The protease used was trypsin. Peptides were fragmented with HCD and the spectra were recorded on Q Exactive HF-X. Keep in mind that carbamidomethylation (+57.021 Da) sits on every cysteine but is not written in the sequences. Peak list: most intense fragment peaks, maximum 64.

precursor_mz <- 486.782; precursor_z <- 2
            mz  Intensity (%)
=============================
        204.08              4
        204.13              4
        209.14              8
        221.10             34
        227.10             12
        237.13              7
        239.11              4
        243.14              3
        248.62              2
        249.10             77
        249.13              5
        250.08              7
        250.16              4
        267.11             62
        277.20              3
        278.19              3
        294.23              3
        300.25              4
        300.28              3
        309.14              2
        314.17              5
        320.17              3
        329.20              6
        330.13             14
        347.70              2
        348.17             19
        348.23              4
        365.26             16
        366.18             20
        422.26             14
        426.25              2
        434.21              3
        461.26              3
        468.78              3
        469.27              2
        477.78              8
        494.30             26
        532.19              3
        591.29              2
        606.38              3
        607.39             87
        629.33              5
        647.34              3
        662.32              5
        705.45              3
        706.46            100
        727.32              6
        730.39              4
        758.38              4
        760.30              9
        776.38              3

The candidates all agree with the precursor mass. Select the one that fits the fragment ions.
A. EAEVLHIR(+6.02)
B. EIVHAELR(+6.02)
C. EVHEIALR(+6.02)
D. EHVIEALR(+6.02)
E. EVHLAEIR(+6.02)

Best fit: D
Matching b and y ions: 3 for A, 4 for B, 5 for C, 8 for D and 5 for E.

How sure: 0.99
Peak labels: [(209.14, "HV-28 internal"), (237.13, "HV internal"), (239.11, "a2"), (243.14, "IE internal"), (249.10, "b2-18"), (267.11, "b2"), (277.20, "y2-17"), (294.23, "y2"), (314.17, "IEA internal"), (348.17, "b3-18"), (348.23, "y3-17"), (365.26, "y3"), (366.18, "b3"), (422.26, "y7^2"), (461.26, "b4-18"), (477.78, "precursor-18^2"), (494.30, "y4"), (607.39, "y5"), (706.46, "y6")]